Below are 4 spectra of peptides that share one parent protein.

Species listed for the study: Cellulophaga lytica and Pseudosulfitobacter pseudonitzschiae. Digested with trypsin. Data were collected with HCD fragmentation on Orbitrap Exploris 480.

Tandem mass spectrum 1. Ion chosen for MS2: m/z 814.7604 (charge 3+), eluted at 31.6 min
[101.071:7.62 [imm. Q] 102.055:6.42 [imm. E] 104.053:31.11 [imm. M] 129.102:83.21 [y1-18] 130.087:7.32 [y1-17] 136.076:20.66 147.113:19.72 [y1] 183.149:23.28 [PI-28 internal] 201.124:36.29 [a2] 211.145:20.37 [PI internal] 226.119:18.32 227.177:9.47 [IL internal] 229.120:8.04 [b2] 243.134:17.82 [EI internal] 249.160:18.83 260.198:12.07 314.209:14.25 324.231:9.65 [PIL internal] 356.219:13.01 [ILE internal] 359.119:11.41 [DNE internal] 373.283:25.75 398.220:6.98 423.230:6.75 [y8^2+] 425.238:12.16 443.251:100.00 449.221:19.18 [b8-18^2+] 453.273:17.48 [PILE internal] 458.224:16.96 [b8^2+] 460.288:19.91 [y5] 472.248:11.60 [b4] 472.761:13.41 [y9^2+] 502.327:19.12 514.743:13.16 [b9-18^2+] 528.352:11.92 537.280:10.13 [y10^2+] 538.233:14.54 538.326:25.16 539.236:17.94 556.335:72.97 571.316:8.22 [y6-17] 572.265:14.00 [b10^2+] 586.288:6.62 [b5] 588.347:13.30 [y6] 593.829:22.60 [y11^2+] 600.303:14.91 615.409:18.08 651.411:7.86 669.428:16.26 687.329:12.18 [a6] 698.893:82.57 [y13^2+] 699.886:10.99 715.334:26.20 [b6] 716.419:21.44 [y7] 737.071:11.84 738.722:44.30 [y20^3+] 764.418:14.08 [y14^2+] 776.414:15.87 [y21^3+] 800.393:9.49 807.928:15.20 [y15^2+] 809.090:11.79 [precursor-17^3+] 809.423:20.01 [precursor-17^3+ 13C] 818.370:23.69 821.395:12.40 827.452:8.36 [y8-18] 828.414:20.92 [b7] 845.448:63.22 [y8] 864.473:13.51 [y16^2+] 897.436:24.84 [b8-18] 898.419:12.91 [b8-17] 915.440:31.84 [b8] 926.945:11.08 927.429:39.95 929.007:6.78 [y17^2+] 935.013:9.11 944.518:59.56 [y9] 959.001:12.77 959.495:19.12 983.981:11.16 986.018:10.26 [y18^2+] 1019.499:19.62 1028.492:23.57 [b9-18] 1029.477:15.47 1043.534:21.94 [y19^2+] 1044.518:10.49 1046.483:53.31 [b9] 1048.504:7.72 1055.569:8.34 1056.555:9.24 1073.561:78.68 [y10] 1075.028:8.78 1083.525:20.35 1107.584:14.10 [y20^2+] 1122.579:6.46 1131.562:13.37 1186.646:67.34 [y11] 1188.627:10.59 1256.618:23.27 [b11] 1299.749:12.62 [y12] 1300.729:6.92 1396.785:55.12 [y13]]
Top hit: DIKDNEISMPILEVEQQGGAKK
Certainty: near certain, 99%

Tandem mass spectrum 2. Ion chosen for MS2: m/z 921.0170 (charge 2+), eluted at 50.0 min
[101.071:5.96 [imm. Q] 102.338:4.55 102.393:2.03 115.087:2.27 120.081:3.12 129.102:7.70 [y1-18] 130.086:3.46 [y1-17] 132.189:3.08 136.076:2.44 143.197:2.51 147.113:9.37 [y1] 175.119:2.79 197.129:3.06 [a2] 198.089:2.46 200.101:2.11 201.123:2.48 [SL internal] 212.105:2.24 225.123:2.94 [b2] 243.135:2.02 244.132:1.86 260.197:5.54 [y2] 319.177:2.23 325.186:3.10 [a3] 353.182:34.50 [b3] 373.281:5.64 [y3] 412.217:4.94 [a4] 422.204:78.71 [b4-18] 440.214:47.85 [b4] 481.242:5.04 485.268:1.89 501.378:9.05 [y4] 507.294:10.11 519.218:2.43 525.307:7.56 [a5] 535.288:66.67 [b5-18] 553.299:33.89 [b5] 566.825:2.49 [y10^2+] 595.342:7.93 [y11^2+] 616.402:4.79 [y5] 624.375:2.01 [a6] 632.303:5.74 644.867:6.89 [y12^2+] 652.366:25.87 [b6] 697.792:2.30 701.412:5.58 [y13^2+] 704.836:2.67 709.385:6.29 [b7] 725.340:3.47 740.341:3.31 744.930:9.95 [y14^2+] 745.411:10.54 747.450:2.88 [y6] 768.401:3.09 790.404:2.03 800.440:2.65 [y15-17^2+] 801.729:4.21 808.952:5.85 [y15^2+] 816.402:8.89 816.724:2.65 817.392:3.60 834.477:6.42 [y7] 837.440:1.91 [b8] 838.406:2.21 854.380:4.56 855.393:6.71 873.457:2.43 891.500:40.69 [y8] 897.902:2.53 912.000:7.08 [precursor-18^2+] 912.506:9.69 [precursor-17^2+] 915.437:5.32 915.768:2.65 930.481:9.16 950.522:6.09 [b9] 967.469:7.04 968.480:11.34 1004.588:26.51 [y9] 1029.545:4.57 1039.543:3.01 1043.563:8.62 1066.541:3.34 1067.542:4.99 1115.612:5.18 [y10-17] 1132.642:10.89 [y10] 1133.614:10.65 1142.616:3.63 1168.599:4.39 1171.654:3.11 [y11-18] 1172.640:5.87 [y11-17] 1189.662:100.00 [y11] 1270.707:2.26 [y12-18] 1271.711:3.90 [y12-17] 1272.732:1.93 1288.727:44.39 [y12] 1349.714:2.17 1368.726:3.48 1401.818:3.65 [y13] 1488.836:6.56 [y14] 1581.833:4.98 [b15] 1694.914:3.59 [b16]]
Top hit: [Gln->pyro-Glu]-QIQSLVGQIGSMDKLLK
Certainty: near certain, 99%

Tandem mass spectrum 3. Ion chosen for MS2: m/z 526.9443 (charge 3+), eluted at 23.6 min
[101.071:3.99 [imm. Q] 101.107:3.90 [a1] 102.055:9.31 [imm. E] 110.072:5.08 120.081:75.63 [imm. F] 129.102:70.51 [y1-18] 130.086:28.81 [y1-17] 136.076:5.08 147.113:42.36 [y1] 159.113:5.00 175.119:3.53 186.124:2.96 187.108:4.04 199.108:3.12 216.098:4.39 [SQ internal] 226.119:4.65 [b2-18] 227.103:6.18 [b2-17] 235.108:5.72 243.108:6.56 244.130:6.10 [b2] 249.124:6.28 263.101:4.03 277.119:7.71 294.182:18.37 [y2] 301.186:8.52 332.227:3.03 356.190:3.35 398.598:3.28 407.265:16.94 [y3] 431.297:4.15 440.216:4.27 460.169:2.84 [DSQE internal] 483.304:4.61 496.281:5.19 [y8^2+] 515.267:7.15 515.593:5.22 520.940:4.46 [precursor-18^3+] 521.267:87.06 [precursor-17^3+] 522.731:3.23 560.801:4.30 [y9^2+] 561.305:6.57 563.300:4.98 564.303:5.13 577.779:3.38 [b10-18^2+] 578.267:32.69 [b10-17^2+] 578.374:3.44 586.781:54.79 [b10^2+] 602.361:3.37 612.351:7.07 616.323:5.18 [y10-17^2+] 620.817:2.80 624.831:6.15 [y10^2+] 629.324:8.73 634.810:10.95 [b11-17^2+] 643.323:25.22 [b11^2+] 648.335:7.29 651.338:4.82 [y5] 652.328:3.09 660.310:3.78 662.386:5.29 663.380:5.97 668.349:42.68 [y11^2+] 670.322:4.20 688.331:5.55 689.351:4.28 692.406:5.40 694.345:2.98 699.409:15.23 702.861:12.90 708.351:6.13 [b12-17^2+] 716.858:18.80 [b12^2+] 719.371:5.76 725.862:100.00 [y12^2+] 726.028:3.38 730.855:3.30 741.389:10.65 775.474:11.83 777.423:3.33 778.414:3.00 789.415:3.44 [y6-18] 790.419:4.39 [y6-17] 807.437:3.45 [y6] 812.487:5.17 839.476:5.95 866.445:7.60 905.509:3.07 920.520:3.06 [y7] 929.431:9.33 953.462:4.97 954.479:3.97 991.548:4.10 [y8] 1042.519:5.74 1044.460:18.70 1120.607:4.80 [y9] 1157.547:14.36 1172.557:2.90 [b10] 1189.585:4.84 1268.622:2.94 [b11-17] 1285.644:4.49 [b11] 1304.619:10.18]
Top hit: KDSQEALREDLFK
Certainty: near certain, 99%

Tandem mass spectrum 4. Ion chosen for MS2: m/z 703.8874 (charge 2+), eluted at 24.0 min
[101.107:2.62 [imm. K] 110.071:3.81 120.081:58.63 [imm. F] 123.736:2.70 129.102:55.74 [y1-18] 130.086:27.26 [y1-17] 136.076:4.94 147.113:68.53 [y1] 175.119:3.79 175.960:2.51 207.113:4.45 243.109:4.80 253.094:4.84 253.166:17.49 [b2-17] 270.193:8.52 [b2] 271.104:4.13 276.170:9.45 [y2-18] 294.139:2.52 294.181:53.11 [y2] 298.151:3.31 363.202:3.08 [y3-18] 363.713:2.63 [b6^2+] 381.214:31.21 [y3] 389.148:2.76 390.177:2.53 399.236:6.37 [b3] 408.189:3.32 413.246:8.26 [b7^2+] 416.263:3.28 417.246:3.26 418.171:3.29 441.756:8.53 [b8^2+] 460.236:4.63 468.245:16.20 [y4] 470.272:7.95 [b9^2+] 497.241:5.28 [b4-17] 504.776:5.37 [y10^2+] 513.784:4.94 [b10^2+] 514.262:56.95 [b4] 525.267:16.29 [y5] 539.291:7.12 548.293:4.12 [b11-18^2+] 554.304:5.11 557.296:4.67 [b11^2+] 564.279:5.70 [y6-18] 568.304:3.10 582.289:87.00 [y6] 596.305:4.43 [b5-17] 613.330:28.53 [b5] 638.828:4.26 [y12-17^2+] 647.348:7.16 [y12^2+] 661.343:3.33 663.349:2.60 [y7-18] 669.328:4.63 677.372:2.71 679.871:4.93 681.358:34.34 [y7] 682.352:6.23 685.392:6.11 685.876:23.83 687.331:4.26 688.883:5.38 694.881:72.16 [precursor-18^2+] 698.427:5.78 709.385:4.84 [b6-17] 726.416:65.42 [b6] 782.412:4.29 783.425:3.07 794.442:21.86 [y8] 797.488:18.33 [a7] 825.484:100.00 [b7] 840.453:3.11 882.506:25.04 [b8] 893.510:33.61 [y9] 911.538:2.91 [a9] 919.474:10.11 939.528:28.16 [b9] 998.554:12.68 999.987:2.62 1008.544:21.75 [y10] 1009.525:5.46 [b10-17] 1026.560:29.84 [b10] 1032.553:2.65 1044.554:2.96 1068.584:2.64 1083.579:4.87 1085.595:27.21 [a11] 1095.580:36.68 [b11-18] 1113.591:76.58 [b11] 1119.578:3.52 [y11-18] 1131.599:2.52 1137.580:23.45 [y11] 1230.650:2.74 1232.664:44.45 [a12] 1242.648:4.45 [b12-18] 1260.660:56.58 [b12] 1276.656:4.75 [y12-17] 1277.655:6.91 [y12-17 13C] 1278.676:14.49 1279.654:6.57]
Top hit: IREDVLVGGSSFK
Certainty: near certain, 99%

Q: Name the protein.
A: PpiC-type peptidyl-prolyl cis-trans isomerase (Celly_0468, F0R9I1, Cellulophaga lytica).

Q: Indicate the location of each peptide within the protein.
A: QIQSLVGQIGSMDKLLK (123-139), KDSQEALREDLFK (143-155), IREDVLVGGSSFK (226-238), DIKDNEISMPILEVEQQGGAKK (386-407).

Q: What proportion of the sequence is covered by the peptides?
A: Coverage 14% (65/475 residues).